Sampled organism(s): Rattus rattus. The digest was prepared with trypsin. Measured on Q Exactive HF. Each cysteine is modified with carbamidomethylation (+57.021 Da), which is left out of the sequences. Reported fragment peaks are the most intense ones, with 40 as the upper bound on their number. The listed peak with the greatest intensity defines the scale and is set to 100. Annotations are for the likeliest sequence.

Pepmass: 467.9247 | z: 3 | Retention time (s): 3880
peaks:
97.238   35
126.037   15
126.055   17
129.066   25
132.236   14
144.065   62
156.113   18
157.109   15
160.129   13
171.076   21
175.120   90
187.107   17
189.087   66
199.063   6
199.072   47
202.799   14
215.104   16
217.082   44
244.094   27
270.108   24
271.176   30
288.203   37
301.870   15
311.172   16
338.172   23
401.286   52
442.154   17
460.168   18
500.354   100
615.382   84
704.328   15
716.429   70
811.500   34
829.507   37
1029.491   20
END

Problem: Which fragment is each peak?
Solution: y1 +R = 175.120, y2 +L = 288.203, y3 +I = 401.286, y4 +V = 500.354, y5 +D = 615.382, y6 +T = 716.429, y7 +L = 829.507, b2 +DT = 217.082, b5 +ADG = 460.168, y1-H2O = 157.109, y2-NH3 = 271.176, y7-H2O = 811.500, b2-H2O = 199.072, b3-H2O = 270.108, b5-H2O = 442.154, a2 = 189.087, int DV-CO = 187.107, int DV = 215.104, int ADG = 244.094

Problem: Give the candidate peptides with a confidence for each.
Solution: DTADGILTDVILR (99%)

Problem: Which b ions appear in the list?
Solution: b2 and b5.

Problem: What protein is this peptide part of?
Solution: Sushi repeat-containing protein SRPX (Srpx, Q63769, Rattus norvegicus), residues 210 to 222 (not unique: other genes encoding it, 1).

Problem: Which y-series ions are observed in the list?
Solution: y1, y2, y3, y4, y5, y6 and y7.